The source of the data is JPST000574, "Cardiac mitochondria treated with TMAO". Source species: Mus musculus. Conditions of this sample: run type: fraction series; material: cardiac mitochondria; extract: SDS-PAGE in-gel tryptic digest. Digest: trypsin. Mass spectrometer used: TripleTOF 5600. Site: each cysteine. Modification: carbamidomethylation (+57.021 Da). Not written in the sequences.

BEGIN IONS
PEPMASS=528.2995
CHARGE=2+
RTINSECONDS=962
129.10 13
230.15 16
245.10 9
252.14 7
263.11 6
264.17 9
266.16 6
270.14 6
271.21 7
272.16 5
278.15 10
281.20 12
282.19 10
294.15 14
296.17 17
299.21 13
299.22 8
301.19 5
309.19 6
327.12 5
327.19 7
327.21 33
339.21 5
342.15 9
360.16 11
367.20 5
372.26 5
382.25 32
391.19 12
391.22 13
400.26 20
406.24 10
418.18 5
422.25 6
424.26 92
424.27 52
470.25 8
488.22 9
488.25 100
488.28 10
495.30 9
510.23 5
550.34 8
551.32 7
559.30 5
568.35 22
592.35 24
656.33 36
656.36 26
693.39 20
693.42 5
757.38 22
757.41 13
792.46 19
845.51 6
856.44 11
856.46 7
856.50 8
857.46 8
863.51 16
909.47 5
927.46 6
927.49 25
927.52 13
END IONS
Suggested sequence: KAVTPAPPM(ox)K (99%)
Elemental formula: C47H82N12O13S
Calculated monoisotopic mass: 1054.5845 Da
Intensity explained: 54%
Bond coverage: 8 of 9
From protein: NADH dehydrogenase [ubiquinone] 1 alpha subcomplex subunit 7 (Ndufa7, Q9Z1P6)
Location: 93-102
Protein's organism: Mus musculus
Measured neutral mass: 1054.584 Da
Fragment assignments: 270.14: int(TPA), 271.21: a3, 272.16: int(AVT), 281.20: b3-H2O, 294.15: y2, 299.21: b3, 367.20: int(TPAP), 372.26: a4, 382.25: b4-H2O, 400.26: b4, 424.26: y4-CH4SO, 488.25: y4, 550.34: b6-H2O, 551.32: b6-NH3, 559.30: y5, 568.35: b6, 592.35: y6-CH4SO, 656.33: y6, 693.39: y7-CH4SO, 757.38: y7, 792.46: y8-CH4SO, 856.46: y8, 909.47: b9, 927.49: y9